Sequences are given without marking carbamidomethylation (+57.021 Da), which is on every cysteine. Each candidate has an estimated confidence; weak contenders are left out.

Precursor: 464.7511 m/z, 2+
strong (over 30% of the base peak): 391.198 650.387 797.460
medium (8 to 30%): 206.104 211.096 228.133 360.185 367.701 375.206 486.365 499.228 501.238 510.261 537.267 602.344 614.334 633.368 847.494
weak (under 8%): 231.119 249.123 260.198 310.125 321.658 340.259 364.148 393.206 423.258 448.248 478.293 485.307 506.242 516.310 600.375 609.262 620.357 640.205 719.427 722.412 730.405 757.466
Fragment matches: 260.198: y2 | 391.198: int. LNY | 423.258: y3 | 506.242: b4 | 633.368: y5-NH3 | 650.387: y5 | 797.460: y6
Sequence: MFLNYIK
Probability correct: 0.95
Bonds covered: 4 of 6
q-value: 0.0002
Precursor neutral mass: 927.488 Da
Residues whose order the peaks leave open: L3-N4, I6-K7

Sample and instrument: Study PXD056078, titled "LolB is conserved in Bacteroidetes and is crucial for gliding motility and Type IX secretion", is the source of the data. Species: Flavobacterium johnsoniae. Outer membrane fractions of Flavobacterium johnsoniae wild type and lolA1 or lolB1 deletion strains grown in rich CYE medium were compared by label-free proteomics. The aim was to see which outer membrane proteins and lipoproteins, especially gliding and Type IX secretion components, depend on LolA1 and LolB1. Enzyme: trypsin. The instrument in this experiment was timsTOF Pro.